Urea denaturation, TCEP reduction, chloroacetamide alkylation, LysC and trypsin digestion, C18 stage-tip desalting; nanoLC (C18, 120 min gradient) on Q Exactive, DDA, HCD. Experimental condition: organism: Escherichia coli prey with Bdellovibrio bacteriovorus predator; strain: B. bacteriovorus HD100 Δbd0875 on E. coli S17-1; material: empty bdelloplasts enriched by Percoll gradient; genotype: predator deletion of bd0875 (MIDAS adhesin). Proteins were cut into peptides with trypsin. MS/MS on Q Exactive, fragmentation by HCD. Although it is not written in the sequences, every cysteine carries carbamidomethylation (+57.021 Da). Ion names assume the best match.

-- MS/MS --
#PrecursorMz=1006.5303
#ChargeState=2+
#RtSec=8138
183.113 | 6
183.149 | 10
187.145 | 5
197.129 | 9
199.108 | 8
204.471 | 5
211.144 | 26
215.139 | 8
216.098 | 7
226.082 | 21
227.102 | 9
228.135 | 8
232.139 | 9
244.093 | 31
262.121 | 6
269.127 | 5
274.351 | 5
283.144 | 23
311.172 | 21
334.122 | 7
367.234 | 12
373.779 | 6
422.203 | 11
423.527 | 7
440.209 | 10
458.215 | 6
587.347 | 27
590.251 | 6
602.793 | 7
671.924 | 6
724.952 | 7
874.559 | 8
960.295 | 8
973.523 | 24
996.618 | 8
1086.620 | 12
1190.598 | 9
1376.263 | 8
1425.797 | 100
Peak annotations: 232.139 is y2, 587.347 is y5, 973.523 is y9, 1086.620 is y10, 1425.797 is y13, 244.093 is b2, 226.082 is b2-H2O, 440.209 is b4-H2O, 216.098 is a2, 187.145 is internal-IT-CO, 197.129 is internal-IT-H2O, 199.108 is internal-EP-CO, 215.139 is internal-IT, 227.102 is internal-EP, 228.135 is internal-NI
Top hit: ENITEPEILASLDELIGR 90%
Elemental formula: C87H146N22O32
Explained intensity: 57%
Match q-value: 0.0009
Observed mass: 2011.046 Da
Order not shown by the fragments: E1-N2, I3-E5, P6-I8, A10-D13, E14-I16, G17-R18